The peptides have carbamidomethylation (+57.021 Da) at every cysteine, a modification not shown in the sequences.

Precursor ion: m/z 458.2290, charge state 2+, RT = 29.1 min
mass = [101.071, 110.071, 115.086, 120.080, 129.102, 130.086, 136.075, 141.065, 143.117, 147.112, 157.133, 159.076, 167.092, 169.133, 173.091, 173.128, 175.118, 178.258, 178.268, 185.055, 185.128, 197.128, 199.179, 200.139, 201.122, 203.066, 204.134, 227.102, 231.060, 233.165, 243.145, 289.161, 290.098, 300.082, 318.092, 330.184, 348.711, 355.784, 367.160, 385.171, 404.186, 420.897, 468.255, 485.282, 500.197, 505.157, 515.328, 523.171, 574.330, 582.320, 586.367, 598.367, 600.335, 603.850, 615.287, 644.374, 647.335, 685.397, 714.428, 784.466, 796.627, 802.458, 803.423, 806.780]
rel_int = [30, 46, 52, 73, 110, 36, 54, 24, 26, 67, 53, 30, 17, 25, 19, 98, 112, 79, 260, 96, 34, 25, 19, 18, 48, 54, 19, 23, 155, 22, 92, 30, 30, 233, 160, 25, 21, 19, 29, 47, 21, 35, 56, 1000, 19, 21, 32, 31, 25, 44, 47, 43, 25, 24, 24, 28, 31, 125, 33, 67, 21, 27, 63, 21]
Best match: DDSIPVNR (0.99)
Formula: C37H62N12O15
Precursor error: -2.5 ppm
Matched intensity: 54%
Source protein: Electron transfer flavoprotein-ubiquinone oxidoreductase (ETFDH, A0A2I3LQT4)
Location: 541-548
Residues the ladder does not order: P5-V6
What each peak is:
y4	485.282
b3-H2O	300.082
b3	318.092
b2	231.060
y6	685.397
y1	175.118
int SI-CO	173.128
y4++	243.145
y4-NH3	468.255
a2	203.066
int SI	201.122
y5	598.367
a3	290.098
y2	289.161
int PV-CO	169.133
int PV	197.128

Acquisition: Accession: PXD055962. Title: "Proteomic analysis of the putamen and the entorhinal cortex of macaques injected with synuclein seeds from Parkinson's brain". Sample details: organism: Papio (baboon). The proteins had been digested by trypsin. Instrument: Orbitrap Fusion Lumos (fragmentation by HCD).